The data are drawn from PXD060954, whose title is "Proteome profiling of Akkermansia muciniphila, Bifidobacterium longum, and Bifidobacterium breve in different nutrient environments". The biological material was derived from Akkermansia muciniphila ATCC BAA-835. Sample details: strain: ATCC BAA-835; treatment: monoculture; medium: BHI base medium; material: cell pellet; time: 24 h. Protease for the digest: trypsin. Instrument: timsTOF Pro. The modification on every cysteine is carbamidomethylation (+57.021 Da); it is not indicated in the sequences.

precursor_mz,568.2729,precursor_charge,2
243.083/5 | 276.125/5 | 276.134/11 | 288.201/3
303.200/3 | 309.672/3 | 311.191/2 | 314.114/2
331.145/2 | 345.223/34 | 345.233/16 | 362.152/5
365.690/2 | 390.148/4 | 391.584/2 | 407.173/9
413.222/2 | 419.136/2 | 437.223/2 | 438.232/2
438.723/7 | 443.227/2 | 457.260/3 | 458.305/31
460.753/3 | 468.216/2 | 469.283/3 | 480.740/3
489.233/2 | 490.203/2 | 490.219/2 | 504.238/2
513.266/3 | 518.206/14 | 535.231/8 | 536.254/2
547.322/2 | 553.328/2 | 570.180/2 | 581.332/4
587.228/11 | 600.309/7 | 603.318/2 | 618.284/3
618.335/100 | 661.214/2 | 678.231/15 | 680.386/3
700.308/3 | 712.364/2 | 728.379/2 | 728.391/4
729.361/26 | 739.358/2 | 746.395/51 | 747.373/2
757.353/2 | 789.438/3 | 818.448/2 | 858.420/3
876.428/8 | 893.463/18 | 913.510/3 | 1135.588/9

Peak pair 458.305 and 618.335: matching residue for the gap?
A difference of 160.030 is observed; it matches cysteine (C) with carbamidomethylation, residue mass 160.031.

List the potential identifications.
[-17.0265]-QMFQCLGLR
Confidence: confident
Close rivals: nothing close

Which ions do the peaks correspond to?
243.083 -> b2, 276.134 -> internal FQ, 288.201 -> y2, 309.672 -> y5^2, 345.223 -> y3, 362.152 -> a3, 390.148 -> b3, 407.173 -> internal MFQ, 438.723 -> y7-NH3^2, 458.305 -> y4, 504.238 -> y8-NH3^2, 518.206 -> b4, 618.335 -> y5, 661.214 -> b5-NH3, 678.231 -> b5, 729.361 -> y6-NH3, 746.395 -> y6, 876.428 -> y7-NH3, 893.463 -> y7

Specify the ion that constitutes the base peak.
Assignment for m/z 618.335: y5, i.e. the last 5 residues (CLGLR), charge 1+.